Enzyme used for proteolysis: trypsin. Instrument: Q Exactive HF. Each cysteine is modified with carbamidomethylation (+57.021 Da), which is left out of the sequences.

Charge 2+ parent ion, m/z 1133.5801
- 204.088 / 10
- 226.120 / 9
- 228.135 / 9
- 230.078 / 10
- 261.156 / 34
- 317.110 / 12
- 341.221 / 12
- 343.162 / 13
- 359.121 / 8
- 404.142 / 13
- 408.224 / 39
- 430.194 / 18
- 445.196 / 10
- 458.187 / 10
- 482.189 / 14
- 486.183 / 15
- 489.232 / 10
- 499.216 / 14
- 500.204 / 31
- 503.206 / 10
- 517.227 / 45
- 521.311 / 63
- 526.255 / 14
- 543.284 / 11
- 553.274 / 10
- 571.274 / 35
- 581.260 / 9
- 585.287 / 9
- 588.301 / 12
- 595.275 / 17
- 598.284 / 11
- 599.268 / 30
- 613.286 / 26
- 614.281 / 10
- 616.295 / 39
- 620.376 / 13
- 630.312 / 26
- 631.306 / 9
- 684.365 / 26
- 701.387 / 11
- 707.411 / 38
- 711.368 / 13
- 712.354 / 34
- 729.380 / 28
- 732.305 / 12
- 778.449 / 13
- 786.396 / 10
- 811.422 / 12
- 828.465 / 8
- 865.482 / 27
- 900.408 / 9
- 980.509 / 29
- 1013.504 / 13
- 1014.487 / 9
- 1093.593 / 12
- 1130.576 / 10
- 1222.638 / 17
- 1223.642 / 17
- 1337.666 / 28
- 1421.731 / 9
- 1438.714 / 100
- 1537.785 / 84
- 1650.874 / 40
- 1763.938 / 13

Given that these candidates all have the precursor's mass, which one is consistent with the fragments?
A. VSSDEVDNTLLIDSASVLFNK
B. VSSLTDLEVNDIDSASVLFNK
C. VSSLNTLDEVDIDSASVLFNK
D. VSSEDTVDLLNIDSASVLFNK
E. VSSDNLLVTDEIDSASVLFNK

E, i.e. VSSDNLLVTDEIDSASVLFNK. The matched b and y ions number 10 for A, 11 for B, 9 for C, 9 for D and 18 for E.

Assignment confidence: 99%
Labelled peaks: 228.14 (internal-NL), 230.08 (internal-DN), 261.16 (y2), 317.11 (internal-SDN), 341.22 (internal-NLL), 343.16 (internal-DNL), 404.14 (internal-SSDN), 408.22 (y3), 430.19 (internal-SDNL), 445.20 (internal-VTDE), 486.18 (b5-NH3), 503.21 (b5), 521.31 (y4), 588.30 (a6), 598.28 (b6-H2O), 599.27 (b6-NH3), 616.30 (b6), 620.38 (y5), 701.39 (a7), 707.41 (y6), 711.37 (b7-H2O), 712.35 (b7-NH3), 729.38 (b7), 778.45 (y7), 811.42 (b8-NH3), 865.48 (y8), 980.51 (y9), 1093.59 (y10), 1222.64 (y11), 1223.64 (y11 isotope), 1337.67 (y12), 1438.71 (y13), 1537.79 (y14), 1650.87 (y15), 1763.94 (y16)